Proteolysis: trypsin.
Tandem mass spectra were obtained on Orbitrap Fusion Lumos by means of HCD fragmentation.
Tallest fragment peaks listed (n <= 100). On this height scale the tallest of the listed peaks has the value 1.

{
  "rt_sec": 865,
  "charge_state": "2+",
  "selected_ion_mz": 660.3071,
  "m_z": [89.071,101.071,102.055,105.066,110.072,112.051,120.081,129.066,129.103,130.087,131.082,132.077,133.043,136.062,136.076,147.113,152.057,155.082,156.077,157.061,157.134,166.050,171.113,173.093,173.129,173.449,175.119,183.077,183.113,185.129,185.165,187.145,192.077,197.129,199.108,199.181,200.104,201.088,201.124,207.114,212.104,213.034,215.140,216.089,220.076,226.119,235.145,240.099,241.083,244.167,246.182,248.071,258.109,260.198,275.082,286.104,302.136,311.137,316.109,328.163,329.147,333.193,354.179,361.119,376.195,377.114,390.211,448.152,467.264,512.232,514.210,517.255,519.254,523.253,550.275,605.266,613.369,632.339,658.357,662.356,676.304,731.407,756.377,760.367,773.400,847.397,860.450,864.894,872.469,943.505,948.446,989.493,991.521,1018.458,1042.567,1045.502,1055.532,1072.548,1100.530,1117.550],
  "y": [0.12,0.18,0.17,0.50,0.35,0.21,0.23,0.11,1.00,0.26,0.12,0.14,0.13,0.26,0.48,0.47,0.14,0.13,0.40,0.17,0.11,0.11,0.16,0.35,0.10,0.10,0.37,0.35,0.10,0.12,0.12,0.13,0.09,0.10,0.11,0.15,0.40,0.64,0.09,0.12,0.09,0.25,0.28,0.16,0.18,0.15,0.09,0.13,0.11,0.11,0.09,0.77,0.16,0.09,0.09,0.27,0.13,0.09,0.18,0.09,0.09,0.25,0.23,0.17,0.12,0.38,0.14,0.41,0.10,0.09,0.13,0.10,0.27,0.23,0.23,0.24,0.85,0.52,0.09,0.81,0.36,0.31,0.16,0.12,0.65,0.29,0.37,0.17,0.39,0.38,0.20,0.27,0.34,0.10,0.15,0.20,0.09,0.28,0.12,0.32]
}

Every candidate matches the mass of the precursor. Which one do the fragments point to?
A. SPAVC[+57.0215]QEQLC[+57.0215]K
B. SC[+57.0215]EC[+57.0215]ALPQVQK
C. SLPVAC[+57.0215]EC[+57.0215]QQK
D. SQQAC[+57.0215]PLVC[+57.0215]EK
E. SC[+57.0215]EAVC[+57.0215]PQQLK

Answer E: SC[+57.0215]EAVC[+57.0215]PQQLK. b and y ions matched: 1 for A, 5 for B, 2 for C, 1 for D and 10 for E.

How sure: almost certain, 99%
Explained peaks: 129.10 -> y1-H2O | 613.37 -> y5 | 248.07 -> b2 | 773.40 -> y6 | 147.11 -> y1 | 448.15 -> b4 | 872.47 -> y7 | 377.11 -> b3 | 943.51 -> y8 | 1072.55 -> y9 | 130.09 -> y1-NH3 | 354.18 -> internal PQQ | 101.07 -> Q immonium | 220.08 -> a2 | 102.06 -> E immonium | 361.12 -> internal C[+57.0215]EA | 756.38 -> y6-NH3 | 133.04 -> C(cam) immonium | 514.21 -> internal C[+57.0215]PQQ | 467.26 -> internal PQQL | 260.20 -> y2 | 1055.53 -> y9-NH3